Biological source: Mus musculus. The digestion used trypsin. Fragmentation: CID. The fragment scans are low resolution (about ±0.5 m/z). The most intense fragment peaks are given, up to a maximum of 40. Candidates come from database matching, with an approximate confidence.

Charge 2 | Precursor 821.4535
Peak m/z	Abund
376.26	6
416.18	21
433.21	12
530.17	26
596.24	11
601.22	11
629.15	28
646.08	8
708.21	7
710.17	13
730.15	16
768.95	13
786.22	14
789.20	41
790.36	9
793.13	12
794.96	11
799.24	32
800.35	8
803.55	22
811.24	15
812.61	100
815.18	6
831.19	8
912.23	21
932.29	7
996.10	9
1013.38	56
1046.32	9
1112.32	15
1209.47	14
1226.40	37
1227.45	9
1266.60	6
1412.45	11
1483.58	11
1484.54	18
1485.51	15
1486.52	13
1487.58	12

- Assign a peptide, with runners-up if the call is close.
    (tmt)-WNVTTTNYGK(tmt) | 0.99

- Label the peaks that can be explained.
  y1+ (376.26) | b1+ or y2-NH3+ (416.18) | y2+ (433.21) | b2+ (530.17) | y3+ (596.24) | a3+ (601.22) | b3+ (629.15) | y4+ (710.17) | b4+ (730.15) | y5+ (811.24) | precursor-H2O++ (812.61) | b5+ (831.19) | y6+ (912.23) | b6+ (932.29) | y7+ (1013.38) | b7+ (1046.32) | y8+ (1112.32) | b8+ (1209.47) | y9+ (1226.40) | y9+ 13C (1227.45) | b9+ (1266.60)

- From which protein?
  E3 ubiquitin-protein ligase RNF123 (Rnf123, Q5XPI3), residues 181 to 190.